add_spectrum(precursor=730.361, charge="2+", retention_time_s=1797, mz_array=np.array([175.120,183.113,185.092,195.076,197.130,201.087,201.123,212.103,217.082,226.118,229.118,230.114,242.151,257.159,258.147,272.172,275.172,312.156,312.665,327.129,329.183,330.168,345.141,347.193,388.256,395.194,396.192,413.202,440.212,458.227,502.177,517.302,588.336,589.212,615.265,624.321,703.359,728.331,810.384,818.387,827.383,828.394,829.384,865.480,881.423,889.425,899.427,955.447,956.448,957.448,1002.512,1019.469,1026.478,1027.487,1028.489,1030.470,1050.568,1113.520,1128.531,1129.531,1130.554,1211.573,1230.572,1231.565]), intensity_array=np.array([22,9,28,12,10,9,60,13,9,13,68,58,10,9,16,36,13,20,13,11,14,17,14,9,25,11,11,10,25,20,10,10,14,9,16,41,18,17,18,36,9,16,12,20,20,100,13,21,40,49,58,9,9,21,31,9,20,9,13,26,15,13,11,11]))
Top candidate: LDTQIADDAELQK
Assignment confidence: strong, 90%
Chemical formula: C61H102N16O25
Calculated mass: 1458.7202 Da
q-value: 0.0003
Protein's organism: Homo sapiens
Order not shown by the fragments: L1-D2, Q12-K13
Assignments:
275.172 y2
388.256 y3
517.302 y4
588.336 y5
703.359 y6
818.387 y7
889.425 y8
1002.512 y9
1130.554 y10
229.118 b2
330.168 b3
458.227 b4
257.159 y2-H2O
258.147 y2-NH3
312.156 b3-H2O
440.212 b4-H2O
201.123 a2
327.129 internal-DTQ-H2O
345.141 internal-DTQ

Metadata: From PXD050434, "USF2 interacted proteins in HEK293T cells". Organism(s): Homo sapiens. Sample details: strain: HEK293T; material: cells; genotype: overexpression of GFP-USF2; treatment: GFP-Trap pull-down (bait GFP-USF2); extract: GFP-Trap eluate. The peptides come from proteins digested with trypsin. Instrument: Orbitrap Exploris 240, HCD.